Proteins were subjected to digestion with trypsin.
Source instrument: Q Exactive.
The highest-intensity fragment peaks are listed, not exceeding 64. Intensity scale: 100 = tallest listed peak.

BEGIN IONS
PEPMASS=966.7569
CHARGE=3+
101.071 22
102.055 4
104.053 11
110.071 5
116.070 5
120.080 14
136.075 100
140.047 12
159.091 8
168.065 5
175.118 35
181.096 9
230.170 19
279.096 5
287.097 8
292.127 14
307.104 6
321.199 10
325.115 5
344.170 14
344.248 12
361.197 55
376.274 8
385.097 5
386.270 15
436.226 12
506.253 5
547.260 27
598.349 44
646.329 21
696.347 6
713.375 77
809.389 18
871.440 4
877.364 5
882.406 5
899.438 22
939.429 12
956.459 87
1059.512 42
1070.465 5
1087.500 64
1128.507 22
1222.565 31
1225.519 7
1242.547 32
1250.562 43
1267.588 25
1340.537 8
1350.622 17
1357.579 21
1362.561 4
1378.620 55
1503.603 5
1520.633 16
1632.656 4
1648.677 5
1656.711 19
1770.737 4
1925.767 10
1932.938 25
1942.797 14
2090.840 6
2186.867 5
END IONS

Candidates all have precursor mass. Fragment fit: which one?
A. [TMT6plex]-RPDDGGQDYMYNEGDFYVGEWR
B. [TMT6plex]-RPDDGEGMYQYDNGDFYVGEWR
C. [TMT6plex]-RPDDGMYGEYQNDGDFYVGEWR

[TMT6plex]-RPDDGEGMYQYDNGDFYVGEWR, candidate B.

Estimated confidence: 0.99
Ion assignments:
175.118 y1
361.197 y2
547.260 y4
646.329 y5
809.389 y6
1128.507 y9
1242.547 y10
1357.579 y11
1520.633 y12
386.270 b1
598.349 b3
713.375 b4
899.438 b6
956.459 b7
1087.500 b8
1250.562 b9
1378.620 b10
1656.711 b12
1770.737 b13
1942.797 b15
1362.561 b21 2+
344.170 y2-NH3
1225.519 y10-NH3
1340.537 y11-NH3
1503.603 y12-NH3
696.347 b4-NH3
882.406 b6-NH3
939.429 b7-NH3
1070.465 b8-NH3
877.364 b13-NH3 2+
1925.767 b15-NH3
871.440 a6
1222.565 a9
1350.622 a10
279.096 internal YD
287.097 internal DNG
292.127 internal YQ
101.071 immonium Q
102.055 immonium E
104.053 immonium M
120.080 immonium F
136.075 immonium Y
159.091 immonium W
230.170 whole tag